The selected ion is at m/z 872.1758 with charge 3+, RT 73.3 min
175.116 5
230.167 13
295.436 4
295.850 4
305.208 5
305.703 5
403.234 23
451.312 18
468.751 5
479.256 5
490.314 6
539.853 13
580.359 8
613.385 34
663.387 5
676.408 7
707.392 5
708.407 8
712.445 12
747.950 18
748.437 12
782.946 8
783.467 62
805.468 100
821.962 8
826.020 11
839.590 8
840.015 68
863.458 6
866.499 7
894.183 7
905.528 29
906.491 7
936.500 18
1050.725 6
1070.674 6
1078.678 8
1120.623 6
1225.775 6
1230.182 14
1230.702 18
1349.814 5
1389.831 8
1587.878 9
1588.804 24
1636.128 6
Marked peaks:
451.312	y1 +K[TMTpro]
580.359	y2 +E
708.407	y4 +GA
805.468	y5 +P
403.234	y5++
936.500	y6 +M
468.751	y6++
1120.623	y8 +AL
490.314	b3++ +[TMTpro]-LK[TMTpro]E
1078.678	b4 +V
539.853	b4++
1225.775	b5 +F
613.385	b5++
712.445	b7++ +PT
747.950	b8++ +A
783.467	b9++ +A
840.015	b10++ +L
905.528	b11++ +M
866.499	p-NH3+++
305.208	intact tag
Hits:
- [TMTpro]-LK[TMTpro]EVFPTAALMPGAEK[TMTpro] (confident)
Modified residues: a TMTpro tag on the N-terminus, a TMTpro tag on K2 and a TMTpro tag on K16 | Monoisotopic mass: 2613.5386 Da | Error: -12.6 ppm | Intensity explained: 68% | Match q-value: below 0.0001 | Species: Homo sapiens | Observed mass: 2613.506 Da | Residues the ladder does not order: L1-E3, P6-T7, G13-A14

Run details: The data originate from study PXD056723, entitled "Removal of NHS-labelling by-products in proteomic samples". Organisms in this study: Homo sapiens and Bos taurus. Conditions of this sample: strain: Expi293; material: cell line tryptic peptides; treatment: Tris quench. The protein sample was treated with trypsin for digestion. The instrument in this experiment was Orbitrap Ascend; ions were fragmented by HCD.